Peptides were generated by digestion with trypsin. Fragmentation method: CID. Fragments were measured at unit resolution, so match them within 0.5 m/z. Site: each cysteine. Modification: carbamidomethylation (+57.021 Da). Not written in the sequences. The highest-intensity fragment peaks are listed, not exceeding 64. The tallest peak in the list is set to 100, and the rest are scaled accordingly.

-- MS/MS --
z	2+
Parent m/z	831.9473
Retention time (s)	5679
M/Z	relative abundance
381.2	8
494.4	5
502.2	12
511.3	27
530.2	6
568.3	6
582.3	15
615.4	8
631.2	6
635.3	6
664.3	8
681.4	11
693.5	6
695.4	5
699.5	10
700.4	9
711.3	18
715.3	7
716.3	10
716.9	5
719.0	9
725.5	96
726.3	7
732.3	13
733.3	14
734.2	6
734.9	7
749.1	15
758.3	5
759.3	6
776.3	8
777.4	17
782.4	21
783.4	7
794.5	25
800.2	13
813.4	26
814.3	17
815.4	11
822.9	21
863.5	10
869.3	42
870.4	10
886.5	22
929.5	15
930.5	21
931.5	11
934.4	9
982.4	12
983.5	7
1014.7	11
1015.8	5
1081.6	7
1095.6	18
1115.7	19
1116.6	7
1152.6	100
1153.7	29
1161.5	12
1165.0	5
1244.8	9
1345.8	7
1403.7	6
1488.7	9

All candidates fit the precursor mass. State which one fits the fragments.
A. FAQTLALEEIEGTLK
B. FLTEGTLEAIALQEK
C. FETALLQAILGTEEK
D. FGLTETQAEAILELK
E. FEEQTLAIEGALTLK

(D)

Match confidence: 99%
Identified fragments: 502.2: y4+, 530.2: b5-H2O+, 615.4: y5+, 631.2: b6-H2O+, 759.3: b7-H2O+, 777.4: b7+, 822.9: precursor-H2O++, 886.5: y8+, 1014.7: y9+, 1015.8: y9+ iso1, 1115.7: y10+, 1116.6: y10+ iso1, 1161.5: b11+, 1244.8: y11+, 1345.8: y12+, 1403.7: b13+